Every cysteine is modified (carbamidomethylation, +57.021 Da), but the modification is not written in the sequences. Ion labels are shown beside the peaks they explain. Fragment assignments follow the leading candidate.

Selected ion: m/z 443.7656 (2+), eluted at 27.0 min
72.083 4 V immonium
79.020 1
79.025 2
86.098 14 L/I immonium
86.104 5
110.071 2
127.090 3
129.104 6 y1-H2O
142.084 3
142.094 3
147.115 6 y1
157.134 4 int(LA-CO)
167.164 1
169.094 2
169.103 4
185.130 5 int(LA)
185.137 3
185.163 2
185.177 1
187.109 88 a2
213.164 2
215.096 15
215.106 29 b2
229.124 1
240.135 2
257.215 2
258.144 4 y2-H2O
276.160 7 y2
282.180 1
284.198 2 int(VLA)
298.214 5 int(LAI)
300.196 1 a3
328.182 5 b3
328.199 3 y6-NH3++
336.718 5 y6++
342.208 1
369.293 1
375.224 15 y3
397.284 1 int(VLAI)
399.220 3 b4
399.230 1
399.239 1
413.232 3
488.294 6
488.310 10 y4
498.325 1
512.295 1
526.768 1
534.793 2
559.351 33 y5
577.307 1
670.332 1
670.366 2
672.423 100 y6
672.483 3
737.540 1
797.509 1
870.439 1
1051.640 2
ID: DVLAIVEK (99%)
Modifications: none | Formula: C40H71N9O13 | Share of listed intensity explained: 80% | Backbone bonds with an ion: 6 of 7 | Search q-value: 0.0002 | Protein match: Co-chaperonin GroES (groES, A0A2U8NMM5) | Taxon: Streptomyces globisporus | Residues whose order the peaks leave open: D1-V2

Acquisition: In terms of species, the sample is from Streptomyces globisporus. Streptomyces isolates from the rhizosphere of wild medicinal plants are screened for novel bioactive compounds, with shotgun proteomics used to support discovery and characterization. Isolates were grown in ISP-4 broth for three days and their intracellular proteins were profiled. Digestion enzyme: trypsin. Measured on TripleTOF 5600.